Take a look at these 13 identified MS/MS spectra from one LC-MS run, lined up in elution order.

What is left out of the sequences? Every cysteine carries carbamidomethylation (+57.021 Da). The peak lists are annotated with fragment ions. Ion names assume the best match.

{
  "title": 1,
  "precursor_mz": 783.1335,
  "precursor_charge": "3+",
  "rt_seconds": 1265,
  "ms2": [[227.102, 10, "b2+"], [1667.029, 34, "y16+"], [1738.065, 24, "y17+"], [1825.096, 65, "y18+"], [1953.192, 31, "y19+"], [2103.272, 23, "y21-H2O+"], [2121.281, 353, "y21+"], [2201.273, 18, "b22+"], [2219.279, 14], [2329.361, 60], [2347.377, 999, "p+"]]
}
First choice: PEPAKSAPAPKKGSKKAVTKAQK
Probability: 90%
Other contenders: n/a
Mods: none

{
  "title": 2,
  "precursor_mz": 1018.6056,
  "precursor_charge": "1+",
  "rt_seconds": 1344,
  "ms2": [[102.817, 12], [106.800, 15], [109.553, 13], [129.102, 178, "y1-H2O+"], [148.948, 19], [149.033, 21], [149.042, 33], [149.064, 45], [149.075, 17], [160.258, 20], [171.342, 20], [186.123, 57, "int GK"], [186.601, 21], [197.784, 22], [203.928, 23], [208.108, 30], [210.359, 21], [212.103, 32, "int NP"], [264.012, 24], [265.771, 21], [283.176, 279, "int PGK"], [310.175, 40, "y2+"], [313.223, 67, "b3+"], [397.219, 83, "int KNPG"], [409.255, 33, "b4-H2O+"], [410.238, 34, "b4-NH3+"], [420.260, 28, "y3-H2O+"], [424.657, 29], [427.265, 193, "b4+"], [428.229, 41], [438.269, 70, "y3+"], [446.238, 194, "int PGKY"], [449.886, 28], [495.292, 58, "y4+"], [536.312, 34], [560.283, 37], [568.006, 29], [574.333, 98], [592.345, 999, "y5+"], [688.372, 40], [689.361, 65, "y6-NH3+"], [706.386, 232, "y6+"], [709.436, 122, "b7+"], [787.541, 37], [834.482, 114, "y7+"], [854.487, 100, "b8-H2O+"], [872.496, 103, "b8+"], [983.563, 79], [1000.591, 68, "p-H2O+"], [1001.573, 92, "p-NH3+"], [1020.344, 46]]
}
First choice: ALKNPGKYK
Probability: 99%
Other contenders: n/a
Mods: none

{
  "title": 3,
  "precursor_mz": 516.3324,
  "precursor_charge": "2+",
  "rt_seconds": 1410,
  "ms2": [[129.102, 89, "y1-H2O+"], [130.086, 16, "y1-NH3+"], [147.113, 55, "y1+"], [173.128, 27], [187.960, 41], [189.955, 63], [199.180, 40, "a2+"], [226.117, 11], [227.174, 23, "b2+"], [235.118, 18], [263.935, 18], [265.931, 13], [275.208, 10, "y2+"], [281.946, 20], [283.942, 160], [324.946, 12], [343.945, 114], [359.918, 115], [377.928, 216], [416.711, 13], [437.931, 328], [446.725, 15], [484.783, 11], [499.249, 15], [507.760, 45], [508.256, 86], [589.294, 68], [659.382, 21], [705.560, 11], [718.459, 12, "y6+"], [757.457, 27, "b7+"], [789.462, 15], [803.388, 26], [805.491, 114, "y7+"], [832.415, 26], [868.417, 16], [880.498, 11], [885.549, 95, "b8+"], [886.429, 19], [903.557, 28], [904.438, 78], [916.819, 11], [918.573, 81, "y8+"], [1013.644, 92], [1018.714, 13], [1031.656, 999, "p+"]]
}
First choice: ILSSRTVKK
Probability: 90%
Other contenders: n/a
Mods: none

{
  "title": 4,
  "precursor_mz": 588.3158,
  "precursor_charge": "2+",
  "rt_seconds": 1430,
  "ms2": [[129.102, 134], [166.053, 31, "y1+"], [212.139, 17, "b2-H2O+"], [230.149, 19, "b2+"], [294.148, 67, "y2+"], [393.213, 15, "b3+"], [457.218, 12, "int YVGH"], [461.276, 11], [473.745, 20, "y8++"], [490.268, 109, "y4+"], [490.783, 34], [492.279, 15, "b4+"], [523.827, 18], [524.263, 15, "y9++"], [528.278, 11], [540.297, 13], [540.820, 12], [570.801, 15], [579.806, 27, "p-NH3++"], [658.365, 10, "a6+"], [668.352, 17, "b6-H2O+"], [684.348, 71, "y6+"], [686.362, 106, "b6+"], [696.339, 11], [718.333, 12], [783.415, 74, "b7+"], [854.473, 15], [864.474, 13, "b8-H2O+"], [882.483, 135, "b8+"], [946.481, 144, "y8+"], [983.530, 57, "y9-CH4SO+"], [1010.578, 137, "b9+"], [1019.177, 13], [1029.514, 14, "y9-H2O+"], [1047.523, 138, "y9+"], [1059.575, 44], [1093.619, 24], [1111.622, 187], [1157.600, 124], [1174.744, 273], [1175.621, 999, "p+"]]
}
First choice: KTYVGHPVKM(ox)
Probability: 99%
Other contenders: n/a
Mods: oxidation on M10

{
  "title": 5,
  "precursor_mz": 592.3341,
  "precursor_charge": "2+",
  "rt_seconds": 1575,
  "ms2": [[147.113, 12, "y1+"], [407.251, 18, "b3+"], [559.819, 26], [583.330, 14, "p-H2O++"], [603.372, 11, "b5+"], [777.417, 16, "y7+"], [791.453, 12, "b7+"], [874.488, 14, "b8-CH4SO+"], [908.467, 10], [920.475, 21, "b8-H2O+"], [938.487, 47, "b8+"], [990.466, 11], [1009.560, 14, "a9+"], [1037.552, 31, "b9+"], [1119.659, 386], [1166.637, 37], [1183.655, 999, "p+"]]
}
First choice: RIHPVSTM(ox)VK
Probability: 90%
Other contenders: n/a
Mods: oxidation on M8

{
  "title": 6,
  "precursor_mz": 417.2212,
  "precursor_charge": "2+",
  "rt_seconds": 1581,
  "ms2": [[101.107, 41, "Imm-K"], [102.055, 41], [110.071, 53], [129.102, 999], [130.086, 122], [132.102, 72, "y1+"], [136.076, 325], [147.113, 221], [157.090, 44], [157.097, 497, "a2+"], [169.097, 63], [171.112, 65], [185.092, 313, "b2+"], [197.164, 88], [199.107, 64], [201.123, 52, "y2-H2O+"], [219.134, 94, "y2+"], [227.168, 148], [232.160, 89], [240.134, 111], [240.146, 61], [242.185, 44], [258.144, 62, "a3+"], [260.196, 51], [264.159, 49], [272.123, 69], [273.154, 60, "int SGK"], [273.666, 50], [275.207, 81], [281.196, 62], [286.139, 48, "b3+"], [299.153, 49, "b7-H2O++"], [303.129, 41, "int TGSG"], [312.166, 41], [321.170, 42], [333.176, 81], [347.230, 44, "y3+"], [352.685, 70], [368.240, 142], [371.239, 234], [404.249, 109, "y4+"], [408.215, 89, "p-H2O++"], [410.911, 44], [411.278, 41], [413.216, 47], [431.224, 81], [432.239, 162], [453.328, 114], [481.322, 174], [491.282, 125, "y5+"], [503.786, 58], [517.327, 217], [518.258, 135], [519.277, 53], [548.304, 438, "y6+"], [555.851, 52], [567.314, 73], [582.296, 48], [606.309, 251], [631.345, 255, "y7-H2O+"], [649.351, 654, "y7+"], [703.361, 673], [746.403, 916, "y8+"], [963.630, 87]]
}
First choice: SPTGSGKSL
Probability: 99%
Other contenders: n/a
Mods: none

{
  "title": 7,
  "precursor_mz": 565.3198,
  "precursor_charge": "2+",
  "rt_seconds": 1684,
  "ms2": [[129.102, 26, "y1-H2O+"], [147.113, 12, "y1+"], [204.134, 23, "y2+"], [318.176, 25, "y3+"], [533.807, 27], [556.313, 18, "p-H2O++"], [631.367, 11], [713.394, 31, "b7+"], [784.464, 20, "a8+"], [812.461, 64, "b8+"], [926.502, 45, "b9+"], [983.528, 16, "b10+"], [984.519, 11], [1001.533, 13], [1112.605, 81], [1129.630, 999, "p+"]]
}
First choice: AVREGSLVNGK
Probability: 90%
Other contenders: n/a
Mods: none

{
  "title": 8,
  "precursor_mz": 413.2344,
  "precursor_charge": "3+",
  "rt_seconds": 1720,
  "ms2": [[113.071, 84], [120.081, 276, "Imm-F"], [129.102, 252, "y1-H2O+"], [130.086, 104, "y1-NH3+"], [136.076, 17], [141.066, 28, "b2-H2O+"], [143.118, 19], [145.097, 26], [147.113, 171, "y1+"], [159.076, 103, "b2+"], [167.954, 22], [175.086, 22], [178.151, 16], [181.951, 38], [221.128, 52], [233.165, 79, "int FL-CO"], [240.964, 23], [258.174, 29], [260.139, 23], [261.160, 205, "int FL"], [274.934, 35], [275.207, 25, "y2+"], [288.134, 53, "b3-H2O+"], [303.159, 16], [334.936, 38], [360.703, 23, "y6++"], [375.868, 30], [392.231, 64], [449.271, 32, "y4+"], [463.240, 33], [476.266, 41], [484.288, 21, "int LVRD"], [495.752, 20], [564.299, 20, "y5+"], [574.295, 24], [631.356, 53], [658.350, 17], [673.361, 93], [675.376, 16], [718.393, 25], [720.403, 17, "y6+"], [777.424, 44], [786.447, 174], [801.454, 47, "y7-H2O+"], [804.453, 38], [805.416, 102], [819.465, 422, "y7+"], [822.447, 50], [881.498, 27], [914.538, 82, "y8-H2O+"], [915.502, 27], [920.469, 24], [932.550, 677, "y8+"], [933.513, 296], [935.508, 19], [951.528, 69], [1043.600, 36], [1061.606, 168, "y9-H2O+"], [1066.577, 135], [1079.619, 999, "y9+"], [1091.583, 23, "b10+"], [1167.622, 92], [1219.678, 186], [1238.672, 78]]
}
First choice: GTFLVRDSSKK
Probability: 99%
Other contenders: n/a
Mods: none

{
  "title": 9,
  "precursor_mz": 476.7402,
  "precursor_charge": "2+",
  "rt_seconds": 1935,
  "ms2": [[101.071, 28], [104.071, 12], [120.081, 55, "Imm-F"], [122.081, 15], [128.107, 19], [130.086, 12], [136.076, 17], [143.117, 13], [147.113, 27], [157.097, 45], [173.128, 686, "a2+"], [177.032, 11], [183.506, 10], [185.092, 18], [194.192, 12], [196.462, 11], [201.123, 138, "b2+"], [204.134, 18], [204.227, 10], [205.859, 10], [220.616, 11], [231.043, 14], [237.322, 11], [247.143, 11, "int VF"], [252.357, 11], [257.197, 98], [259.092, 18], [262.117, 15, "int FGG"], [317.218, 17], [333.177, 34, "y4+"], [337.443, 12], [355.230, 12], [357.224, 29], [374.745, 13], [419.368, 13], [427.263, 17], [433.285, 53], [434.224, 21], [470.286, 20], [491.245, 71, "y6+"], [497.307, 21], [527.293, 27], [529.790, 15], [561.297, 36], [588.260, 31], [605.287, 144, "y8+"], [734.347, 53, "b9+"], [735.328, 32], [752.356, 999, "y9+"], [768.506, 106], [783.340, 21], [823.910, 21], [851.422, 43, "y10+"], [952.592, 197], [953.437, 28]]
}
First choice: TVFGGSAGGSI
Probability: 99%
Other contenders: n/a
Mods: none

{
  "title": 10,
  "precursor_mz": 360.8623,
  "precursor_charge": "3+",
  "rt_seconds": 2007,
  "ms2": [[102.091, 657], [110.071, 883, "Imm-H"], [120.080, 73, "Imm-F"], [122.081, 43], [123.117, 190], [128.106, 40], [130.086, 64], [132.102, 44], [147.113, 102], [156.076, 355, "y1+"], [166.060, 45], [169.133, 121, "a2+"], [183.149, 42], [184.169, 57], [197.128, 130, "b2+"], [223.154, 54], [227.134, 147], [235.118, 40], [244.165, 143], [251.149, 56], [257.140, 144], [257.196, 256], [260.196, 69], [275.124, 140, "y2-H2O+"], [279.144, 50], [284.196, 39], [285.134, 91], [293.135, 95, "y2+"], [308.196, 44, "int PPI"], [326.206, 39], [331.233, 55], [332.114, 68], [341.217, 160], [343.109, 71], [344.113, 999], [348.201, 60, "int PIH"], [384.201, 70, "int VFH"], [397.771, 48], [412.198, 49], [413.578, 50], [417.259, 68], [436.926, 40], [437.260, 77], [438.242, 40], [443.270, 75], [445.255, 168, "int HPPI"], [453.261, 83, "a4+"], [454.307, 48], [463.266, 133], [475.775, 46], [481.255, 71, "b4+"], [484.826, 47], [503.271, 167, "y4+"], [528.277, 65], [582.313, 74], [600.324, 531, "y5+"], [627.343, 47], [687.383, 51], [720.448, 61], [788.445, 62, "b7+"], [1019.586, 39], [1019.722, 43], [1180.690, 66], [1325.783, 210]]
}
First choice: PVFHPPIHH
Probability: 99%
Other contenders: n/a
Mods: none

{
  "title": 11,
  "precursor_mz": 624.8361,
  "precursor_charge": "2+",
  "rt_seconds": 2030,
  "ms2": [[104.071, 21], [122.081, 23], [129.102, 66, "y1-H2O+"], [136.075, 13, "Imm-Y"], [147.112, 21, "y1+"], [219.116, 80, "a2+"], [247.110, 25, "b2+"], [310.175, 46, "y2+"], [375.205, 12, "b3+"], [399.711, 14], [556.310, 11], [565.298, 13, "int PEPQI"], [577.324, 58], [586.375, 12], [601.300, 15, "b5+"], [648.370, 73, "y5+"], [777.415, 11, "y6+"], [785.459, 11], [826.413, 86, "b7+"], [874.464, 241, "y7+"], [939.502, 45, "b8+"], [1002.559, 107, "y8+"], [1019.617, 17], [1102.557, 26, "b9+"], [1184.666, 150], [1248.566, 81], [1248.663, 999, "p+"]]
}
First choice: M(ox)VKPEPQIYK
Probability: 99%
Other contenders: n/a
Mods: oxidation on M1

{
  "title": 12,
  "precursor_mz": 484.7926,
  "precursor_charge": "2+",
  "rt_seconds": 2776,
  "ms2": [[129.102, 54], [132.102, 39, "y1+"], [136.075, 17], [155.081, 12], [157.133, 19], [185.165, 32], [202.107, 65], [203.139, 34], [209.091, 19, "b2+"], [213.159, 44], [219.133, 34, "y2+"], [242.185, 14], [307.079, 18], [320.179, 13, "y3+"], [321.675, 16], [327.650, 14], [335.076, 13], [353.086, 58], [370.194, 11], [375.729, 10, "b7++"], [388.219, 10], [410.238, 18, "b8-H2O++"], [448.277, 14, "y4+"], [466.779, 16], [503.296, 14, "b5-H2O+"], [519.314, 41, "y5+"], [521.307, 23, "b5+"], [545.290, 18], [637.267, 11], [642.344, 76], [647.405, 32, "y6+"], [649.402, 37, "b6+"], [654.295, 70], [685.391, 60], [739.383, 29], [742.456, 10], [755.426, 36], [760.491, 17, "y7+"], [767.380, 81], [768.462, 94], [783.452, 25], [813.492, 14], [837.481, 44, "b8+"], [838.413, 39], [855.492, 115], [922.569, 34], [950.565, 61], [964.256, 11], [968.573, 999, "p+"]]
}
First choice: (pyro)-QPLKAKTSL
Probability: 90%
Other contenders: n/a
Mods: cyclisation to pyroglutamate on the N-terminus

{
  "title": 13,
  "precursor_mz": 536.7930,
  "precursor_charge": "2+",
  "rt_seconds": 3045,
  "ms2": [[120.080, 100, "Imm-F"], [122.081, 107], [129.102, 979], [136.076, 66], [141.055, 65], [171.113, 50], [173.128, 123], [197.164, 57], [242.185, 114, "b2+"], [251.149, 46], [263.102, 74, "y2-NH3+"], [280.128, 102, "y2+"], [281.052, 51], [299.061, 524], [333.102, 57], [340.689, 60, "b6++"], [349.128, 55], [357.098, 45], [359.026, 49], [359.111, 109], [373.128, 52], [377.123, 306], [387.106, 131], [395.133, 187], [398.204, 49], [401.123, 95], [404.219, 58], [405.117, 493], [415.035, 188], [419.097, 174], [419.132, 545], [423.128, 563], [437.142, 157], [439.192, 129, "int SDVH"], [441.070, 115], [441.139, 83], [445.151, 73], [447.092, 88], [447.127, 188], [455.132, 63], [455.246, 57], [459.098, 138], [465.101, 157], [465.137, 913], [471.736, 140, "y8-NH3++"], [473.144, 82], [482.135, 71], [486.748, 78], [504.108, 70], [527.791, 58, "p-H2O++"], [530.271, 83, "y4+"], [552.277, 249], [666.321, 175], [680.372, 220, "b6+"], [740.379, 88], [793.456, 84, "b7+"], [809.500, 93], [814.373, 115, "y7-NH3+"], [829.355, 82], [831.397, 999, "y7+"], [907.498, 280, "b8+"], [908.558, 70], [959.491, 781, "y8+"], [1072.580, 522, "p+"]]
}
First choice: IKSDVHLNF
Probability: 99%
Other contenders: n/a
Mods: none

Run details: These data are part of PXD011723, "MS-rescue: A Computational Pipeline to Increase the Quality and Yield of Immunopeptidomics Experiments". The material is from Homo sapiens. Data were acquired on peptides that had not been treated with a protease. The instrument used was Orbitrap Fusion Lumos.